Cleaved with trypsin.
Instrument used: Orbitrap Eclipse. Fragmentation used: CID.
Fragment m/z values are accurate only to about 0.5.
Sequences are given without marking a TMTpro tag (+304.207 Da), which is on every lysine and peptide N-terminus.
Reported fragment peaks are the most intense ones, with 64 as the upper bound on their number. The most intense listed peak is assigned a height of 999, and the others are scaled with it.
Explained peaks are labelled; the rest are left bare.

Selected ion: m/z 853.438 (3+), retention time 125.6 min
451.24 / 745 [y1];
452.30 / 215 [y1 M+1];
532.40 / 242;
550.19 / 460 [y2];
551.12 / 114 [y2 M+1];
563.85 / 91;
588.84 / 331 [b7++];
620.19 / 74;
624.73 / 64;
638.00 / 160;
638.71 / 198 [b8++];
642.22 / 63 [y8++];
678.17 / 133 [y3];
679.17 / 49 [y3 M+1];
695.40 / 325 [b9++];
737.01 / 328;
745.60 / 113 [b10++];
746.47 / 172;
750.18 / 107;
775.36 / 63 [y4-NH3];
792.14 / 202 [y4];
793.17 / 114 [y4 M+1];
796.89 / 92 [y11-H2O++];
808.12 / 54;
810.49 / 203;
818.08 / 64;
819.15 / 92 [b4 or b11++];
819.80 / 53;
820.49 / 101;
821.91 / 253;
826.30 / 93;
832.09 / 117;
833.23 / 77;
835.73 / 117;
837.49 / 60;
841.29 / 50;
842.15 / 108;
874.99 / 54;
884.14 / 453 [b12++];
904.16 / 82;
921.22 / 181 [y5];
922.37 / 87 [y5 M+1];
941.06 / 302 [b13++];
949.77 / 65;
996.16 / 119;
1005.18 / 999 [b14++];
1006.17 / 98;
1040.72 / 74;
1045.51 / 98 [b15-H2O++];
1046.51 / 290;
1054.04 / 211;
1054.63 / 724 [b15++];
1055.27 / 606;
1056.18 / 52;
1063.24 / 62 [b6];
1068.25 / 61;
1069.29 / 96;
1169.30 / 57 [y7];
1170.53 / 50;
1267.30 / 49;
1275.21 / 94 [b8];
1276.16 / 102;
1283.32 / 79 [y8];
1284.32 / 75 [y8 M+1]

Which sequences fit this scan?
1. THEM(+15.99)EDLVNTFENQVK: near certain, 99%

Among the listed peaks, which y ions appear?
y1, y2, y3, y4, y5, y7 and y8.

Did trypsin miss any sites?
No missed sites.

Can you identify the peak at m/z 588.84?
m/z 588.84 is labelled b7++, which refers to the first 7 residues (THEMEDL), charge 2+.

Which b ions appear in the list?
b6, b7, b8, b9, b10, b12, b13, b14 and b15.